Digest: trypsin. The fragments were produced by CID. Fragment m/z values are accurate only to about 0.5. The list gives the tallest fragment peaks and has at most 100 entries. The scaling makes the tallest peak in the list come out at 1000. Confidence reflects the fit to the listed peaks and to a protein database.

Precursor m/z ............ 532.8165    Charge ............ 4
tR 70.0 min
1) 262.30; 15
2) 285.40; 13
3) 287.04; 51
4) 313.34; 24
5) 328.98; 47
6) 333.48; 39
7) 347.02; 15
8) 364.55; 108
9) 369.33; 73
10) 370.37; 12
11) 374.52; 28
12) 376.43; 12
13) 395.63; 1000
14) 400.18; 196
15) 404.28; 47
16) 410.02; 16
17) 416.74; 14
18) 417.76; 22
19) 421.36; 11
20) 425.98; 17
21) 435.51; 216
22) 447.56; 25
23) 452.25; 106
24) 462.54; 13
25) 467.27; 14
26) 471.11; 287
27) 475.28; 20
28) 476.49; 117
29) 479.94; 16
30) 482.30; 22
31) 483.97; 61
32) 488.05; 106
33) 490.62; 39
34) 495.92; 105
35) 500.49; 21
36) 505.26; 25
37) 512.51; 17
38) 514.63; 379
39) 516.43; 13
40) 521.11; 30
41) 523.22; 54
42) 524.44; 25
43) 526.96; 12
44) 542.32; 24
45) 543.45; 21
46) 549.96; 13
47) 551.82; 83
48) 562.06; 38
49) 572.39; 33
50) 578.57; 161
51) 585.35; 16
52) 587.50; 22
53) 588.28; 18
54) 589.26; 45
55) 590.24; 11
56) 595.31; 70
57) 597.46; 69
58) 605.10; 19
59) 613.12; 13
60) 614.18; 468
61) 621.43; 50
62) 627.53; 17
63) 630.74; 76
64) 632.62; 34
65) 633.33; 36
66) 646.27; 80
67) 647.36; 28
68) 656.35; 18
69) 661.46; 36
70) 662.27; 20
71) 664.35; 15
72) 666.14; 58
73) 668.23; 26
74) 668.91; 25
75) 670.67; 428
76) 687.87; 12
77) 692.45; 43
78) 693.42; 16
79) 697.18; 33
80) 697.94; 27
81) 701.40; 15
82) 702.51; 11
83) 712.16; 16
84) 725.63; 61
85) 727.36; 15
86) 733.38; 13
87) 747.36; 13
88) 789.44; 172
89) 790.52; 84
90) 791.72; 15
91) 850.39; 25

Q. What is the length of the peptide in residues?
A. 22 amino acid residues.

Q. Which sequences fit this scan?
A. [TMT6plex]-AAAAAAAAAASGAAIPPLIPPR
Posterior probability: 99%

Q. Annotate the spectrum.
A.
- 369.33: y3
- 370.37: y3 isotope
- 395.63: y7++
- 435.51: b9++
- 482.30: y4
- 514.63: b11++
- 551.82: y11++
- 578.57: b13++
- 614.18: b14++
- 670.67: b15++
- 789.44: y7
- 790.52: y7 isotope

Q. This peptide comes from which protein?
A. Insulin receptor substrate 4 (IRS4, O14654), residues 124 to 145.

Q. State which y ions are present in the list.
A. y3, y4, y7 and y11.

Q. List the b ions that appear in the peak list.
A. b9, b11, b13, b14 and b15.

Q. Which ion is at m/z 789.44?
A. m/z 789.44: y7, the last 7 residues (PPLIPPR), charge 1+.